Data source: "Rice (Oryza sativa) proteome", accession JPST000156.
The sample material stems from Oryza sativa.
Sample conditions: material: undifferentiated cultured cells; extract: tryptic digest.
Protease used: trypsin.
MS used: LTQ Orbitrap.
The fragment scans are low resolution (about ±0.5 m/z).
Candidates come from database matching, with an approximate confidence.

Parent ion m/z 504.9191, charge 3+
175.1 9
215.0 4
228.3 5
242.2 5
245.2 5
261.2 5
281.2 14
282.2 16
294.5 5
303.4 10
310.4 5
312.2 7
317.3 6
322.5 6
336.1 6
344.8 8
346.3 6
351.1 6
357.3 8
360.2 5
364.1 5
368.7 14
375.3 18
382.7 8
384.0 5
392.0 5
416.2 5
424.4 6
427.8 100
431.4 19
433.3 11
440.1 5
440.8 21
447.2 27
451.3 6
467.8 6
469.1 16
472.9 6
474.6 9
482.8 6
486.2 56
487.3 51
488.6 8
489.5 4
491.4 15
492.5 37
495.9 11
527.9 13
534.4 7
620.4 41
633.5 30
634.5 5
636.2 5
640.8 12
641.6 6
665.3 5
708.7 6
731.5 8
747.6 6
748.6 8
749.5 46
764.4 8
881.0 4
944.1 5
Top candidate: LKEYVMEEMNVK
Match probability: 99%
Error: -0.6 ppm | Backbone bonds with an ion: 7 of 11 | Measured neutral mass: 1511.735 Da
Peak identities:
175.1 9 unassigned
215.0 4 unassigned
228.3 5 y2-H2O+
242.2 5 b2+
245.2 5 unassigned
261.2 5 unassigned
281.2 14 unassigned
282.2 16 unassigned
294.5 5 unassigned
303.4 10 unassigned
310.4 5 unassigned
312.2 7 unassigned
317.3 6 unassigned
322.5 6 unassigned
336.1 6 unassigned
344.8 8 unassigned
346.3 6 unassigned
351.1 6 unassigned
357.3 8 unassigned
360.2 5 y3+
364.1 5 unassigned
368.7 14 unassigned
375.3 18 y6++
382.7 8 b6++
384.0 5 unassigned
392.0 5 unassigned
416.2 5 unassigned
424.4 6 unassigned
427.8 100 unassigned
431.4 19 unassigned
433.3 11 unassigned
440.1 5 unassigned
440.8 21 y7++
447.2 27 b7++
451.3 6 unassigned
467.8 6 unassigned
469.1 16 unassigned
472.9 6 unassigned
474.6 9 unassigned
482.8 6 unassigned
486.2 56 unassigned
487.3 51 unassigned
488.6 8 unassigned
489.5 4 unassigned
491.4 15 y4+
492.5 37 unassigned
495.9 11 unassigned
527.9 13 unassigned
534.4 7 b4+
620.4 41 y5+
633.5 30 b5+
634.5 5 unassigned
636.2 5 unassigned
640.8 12 unassigned
641.6 6 unassigned
665.3 5 unassigned
708.7 6 unassigned
731.5 8 unassigned
747.6 6 unassigned
748.6 8 unassigned
749.5 46 y6+
764.4 8 b6+
881.0 4 unassigned
944.1 5 unassigned